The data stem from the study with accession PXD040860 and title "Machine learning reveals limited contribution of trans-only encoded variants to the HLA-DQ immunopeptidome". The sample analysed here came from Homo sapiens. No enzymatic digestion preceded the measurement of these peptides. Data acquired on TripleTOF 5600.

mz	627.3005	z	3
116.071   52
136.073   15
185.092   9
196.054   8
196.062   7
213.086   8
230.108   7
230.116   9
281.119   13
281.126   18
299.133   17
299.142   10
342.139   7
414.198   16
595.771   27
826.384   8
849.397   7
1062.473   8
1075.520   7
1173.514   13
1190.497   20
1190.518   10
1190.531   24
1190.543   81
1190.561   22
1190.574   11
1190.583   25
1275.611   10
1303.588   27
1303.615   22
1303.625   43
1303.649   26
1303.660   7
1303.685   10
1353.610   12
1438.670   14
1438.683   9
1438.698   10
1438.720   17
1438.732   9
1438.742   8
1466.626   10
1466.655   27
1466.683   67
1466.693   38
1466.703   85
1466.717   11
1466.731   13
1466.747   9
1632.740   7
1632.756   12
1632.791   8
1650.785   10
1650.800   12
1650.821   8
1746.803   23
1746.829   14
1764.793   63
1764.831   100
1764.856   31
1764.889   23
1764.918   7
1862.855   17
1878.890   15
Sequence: KGEYRTNPEDIYPSNP 90%
Modifications: none | Elemental formula: C82H122N22O29 | Calculated mass: 1878.8748 Da | Bonds covered: 6 of 15 | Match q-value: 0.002 | Protein: CD44 antigen (CD44, P16070) | Protein's organism: Homo sapiens | Stretches of unproven order: K1-E9, P13-S14
Interpreted peaks: 116.071 is y1+, 136.073 is imm(Y), 213.086 is y2-NH3+, 230.116 is y2+, 299.133 is y3-H2O+, 414.198 is y4+, 595.771 is b10++, 1075.520 is b9+, 1173.514 is b10-NH3+, 1190.543 is b10+, 1303.625 is b11+, 1438.698 is a12+, 1466.693 is b12+, 1632.756 is b14-H2O+, 1650.785 is b14+, 1746.803 is b15-H2O+, 1764.831 is b15+